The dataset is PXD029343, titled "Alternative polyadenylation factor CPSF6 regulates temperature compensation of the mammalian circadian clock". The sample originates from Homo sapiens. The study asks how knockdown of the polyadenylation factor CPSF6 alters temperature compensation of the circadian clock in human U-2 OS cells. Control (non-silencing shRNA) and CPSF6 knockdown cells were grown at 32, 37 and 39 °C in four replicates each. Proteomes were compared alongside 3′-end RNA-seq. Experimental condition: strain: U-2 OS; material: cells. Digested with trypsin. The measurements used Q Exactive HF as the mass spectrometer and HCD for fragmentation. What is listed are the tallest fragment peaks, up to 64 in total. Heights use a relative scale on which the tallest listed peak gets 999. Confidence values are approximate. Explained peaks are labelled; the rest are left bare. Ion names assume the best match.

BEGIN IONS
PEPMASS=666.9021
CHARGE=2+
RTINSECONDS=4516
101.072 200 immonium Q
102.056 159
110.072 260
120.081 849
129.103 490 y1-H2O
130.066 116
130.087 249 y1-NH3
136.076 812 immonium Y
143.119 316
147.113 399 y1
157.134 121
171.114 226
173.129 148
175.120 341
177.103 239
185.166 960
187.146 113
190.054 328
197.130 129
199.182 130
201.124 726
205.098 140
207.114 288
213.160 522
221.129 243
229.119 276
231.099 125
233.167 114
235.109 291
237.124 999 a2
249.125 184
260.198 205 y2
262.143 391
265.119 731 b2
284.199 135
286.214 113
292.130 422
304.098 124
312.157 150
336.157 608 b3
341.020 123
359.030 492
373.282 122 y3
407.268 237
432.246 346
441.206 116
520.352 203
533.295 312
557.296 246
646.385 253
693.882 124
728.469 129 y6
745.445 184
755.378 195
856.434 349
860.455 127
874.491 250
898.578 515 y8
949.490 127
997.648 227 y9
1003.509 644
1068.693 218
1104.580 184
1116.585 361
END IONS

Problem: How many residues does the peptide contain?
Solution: 12 residues in total.

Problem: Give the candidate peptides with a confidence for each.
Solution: TYAVGIQQVLLK [secure]
Likely also present: IVAYSSM(+15.99)ILFTSLNHER, charge 3, m/z 666.35; its peaks: y1 at 175.120; b2 at 213.160; b3 at 284.199; y6 at 755.378; y7 at 856.434; y9 at 1116.585